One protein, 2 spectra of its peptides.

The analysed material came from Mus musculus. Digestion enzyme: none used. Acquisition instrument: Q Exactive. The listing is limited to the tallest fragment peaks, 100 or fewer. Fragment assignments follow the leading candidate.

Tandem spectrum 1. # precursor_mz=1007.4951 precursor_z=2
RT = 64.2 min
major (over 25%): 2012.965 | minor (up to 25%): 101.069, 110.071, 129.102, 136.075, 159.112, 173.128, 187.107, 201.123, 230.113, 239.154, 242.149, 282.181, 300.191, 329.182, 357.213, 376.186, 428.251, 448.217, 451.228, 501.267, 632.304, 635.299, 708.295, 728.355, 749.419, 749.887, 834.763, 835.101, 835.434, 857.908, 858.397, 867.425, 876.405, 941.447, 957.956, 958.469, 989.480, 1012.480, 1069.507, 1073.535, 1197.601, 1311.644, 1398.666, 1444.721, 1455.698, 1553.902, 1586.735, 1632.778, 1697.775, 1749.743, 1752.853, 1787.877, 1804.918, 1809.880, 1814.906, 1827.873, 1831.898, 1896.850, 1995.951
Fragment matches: y_8 (941.447); y_9 (1012.480); y_10 (1069.507); y_11 (1197.601); y_12 (1311.644); y_13 (1398.666); y_14 (1455.698); y_14²⁺ (728.355); y_15 (1586.735); y_16²⁺ (857.908); y_17 (1827.873); y_18²⁺ (957.956); b_2 (187.107); b_3 (300.191); b_4 (428.251); b_11 (1073.535); b_14 (1444.721); b_16 (1632.778); b_17²⁺ (867.425); y_16-NH3 (1697.775); y_17-H2O (1809.880); b_3-H2O (282.181); b_18-H2O (1814.906); a_2 (159.112); int. SLQ (329.182); imm. Q (101.069); imm. Y (136.075)
Candidate: VSLQMGSNKGASQRGMTVY - secure, 99%

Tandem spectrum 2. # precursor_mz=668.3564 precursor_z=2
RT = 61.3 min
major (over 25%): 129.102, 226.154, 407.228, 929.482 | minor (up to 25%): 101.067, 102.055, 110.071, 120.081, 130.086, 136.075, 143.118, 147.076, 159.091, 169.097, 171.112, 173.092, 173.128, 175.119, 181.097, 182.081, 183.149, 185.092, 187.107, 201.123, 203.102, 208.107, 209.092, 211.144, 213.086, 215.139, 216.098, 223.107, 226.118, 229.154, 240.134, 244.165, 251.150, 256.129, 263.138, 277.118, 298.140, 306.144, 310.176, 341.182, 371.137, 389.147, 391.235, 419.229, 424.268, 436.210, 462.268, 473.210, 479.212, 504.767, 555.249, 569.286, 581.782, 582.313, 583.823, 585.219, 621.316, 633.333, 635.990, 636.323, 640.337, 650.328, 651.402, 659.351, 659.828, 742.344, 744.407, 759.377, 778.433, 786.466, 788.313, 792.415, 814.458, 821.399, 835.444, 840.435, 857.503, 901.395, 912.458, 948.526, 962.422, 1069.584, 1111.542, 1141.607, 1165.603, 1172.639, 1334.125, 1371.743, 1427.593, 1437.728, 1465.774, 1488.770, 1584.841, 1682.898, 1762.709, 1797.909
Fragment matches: y_1 (182.081); y_2 (310.176); y_3 (407.228); y_7 (912.458); y_9 (1165.603); b_2 (171.112); b_4 (424.268); b_6 (651.402); b_7 (814.458); b_8 (929.482); b_9-H2O²⁺ (504.767); a_2 (143.118); a_7 (786.466); parent-H2O²⁺ (659.351); int. DPK (341.182); int. PRQVYD (759.377); imm. Y (136.075)
Candidate: GLPRQVYDPKY - secure, 99%

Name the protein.
Calponin-1 (Cnn1, Q08091).

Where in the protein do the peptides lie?
VSLQMGSNKGASQRGMTVY (243-261), GLPRQVYDPKY (262-272).

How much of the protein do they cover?
Of the 297 residues in the protein, the peptides cover 30, or 10%.